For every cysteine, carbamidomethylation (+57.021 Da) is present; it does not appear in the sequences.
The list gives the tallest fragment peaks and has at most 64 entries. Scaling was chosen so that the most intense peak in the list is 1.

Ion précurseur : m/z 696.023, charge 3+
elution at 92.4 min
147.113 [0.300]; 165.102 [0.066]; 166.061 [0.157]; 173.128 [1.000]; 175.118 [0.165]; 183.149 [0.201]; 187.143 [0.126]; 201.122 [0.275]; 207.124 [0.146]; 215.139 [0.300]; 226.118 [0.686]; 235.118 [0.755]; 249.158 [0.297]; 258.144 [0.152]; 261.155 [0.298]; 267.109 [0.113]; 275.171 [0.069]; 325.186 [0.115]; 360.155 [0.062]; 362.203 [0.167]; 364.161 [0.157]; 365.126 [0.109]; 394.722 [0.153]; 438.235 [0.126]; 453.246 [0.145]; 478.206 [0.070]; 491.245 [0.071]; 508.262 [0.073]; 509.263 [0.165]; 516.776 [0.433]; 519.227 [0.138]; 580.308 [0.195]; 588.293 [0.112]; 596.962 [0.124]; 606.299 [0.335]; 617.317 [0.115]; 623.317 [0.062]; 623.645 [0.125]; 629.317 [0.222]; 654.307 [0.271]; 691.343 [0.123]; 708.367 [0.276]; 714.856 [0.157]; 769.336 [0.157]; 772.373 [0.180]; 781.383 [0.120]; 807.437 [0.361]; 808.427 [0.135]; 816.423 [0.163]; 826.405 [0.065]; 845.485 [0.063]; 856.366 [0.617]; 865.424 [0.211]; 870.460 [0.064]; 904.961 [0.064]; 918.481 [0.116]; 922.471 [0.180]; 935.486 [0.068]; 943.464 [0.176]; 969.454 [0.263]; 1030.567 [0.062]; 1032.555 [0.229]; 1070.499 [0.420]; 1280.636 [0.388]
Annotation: 147.113: y1 +K, 261.155: y2 +N, 362.203: y3 +T, 491.245: y4 +Q[Deamidated], 654.307: y5 +Y, 769.336: y6 +D, 856.366: y7 +S, 969.454: y8 +L, 1070.499: y9 +T, 1280.636: y11 +PL, 826.405: y14^2+ +ENK, 596.962: y15^3+ +H, 943.464: y16^2+ +P, 629.317: y16^3+, 201.122: b2 +SL, 708.367: b13-17^2+, 173.128: a2, 364.161: int. PHE, 478.206: int. PHEN, 606.299: int. PHENK
Possible identities: {"SLPHENKPLTLSDYQ[Deamidated]TNK": "98%"}
Modifications: deamidation on Q15
Cleavages seen: 13 of 17
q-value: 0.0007
Measured neutral mass: 2085.047 Da
Stretches of unproven order: S1-L2, E5-K7, P8-L9

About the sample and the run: Organisms in this study: Macaca mulatta and Rattus norvegicus. Sample conditions: material: dorsolateral prefrontal cortex; time: 15.5 years of age; age group: young; extract: heat-stable fraction, total lysate (unenriched). Digested with trypsin. Recorded on Q Exactive.